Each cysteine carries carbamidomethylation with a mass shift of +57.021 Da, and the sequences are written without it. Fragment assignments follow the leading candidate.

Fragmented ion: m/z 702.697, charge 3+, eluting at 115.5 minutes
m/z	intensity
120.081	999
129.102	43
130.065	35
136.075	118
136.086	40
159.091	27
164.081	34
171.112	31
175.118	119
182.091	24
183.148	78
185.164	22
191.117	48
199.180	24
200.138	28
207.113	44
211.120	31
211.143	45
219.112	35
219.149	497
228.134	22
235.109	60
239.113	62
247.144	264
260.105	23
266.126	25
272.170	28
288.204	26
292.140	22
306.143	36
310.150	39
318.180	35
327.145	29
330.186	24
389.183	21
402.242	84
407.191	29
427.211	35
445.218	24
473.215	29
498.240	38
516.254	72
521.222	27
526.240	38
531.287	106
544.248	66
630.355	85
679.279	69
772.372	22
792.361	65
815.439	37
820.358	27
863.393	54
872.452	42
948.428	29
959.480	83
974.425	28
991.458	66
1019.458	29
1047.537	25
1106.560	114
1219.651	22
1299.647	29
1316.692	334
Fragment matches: y(1) at 175.118 | y(2) at 288.204 | y(3) at 402.242 | y(4) at 531.287 | y(5) at 630.355 | y(7) at 815.439 | y(8) at 872.452 | y(9) at 959.480 | y(10) at 1106.560 | y(11) at 1219.651 | y(12) at 1316.692 | b(2) at 247.144 | b(3) at 318.180 | y(12)-17 at 1299.647 | b(7)-18 at 772.372 | a(2) at 219.149 | internal AV at 171.112 | internal FA-28 at 191.117 | internal NI-28 at 200.138 | internal AY-28 at 207.113 | internal TH-28 at 211.120 | internal FA at 219.112 | internal NI at 228.134 | internal AY at 235.109 | internal TH at 239.113 | internal ATH-18 at 292.140 | internal AYA at 306.143 | internal ATH at 310.150 | internal AYAT at 407.191 | internal YATH at 473.215 | imm(F) at 120.081 | imm(Y) at 136.075
Peptide candidates:
1) VFAYATHPIFSGNAVENIR (0.99)
Modifications: none
Bonds covered: 13 of 18
From protein: Ribose-phosphate pyrophosphokinase (prsA, B4EVR3)
Taxon: Proteus mirabilis
Likely interfering peptide: LPSCGFSAQAVQAISACGER/3 at m/z 703.67, with b(2) at 211.143 | y(6) at 679.279 | y(7) at 792.361 | b(9) at 948.428 | y(9) at 991.458 | b(10) at 1019.458

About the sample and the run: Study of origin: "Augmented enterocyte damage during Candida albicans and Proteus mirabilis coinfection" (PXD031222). Organisms in this study: Candida albicans and Proteus mirabilis HI4320. Experimental condition: strain: HI4320; medium: KBM cell culture medium; treatment: none (unconditioned medium); time: 5 h. The digestion used trypsin. Measured on Q Exactive HF.